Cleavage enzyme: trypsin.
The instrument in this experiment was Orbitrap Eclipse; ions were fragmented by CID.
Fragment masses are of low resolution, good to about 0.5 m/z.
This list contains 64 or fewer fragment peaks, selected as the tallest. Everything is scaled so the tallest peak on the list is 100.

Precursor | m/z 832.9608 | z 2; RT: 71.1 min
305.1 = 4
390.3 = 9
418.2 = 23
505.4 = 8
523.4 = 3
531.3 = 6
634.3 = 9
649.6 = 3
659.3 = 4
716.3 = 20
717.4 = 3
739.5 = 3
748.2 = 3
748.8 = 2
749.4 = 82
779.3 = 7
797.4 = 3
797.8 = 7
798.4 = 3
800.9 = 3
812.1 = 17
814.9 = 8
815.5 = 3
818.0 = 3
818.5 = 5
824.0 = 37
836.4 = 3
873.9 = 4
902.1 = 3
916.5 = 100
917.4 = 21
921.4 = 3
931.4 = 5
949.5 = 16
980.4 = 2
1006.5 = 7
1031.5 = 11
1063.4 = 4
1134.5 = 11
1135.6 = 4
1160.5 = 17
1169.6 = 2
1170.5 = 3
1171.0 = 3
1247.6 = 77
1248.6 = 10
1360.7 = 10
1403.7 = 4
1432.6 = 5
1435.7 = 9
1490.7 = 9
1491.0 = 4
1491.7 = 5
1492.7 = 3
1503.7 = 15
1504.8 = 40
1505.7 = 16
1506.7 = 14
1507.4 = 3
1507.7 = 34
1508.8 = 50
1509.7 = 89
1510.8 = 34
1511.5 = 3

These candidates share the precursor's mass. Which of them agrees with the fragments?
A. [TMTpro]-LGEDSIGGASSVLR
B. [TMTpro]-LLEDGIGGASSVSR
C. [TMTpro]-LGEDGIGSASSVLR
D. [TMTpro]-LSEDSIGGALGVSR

D - [TMTpro]-LSEDSIGGALGVSR. Looking at matched b and y ions, we get 4 for A, 6 for B, 4 for C and 18 for D.

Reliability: confident, 99%
Peaks accounted for: 390.3: a1 | 418.2: b1 or y4 | 505.4: b2 | 531.3: y5 | 634.3: b3 | 659.3: y7 | 716.3: y8 | 717.4: y8 M+1 | 749.4: b4 | 818.5: b5-18 | 824.0: precursor-18^2 | 836.4: b5 | 916.5: y10 | 917.4: y10 M+1 | 921.4: a6 | 931.4: b6-18 | 949.5: b6 | 1006.5: b7 | 1031.5: y11 | 1063.4: b8 | 1134.5: b9 | 1135.6: b9 M+1 | 1160.5: y12 | 1247.6: y13 | 1248.6: y13 M+1 | 1403.7: b12 | 1490.7: b13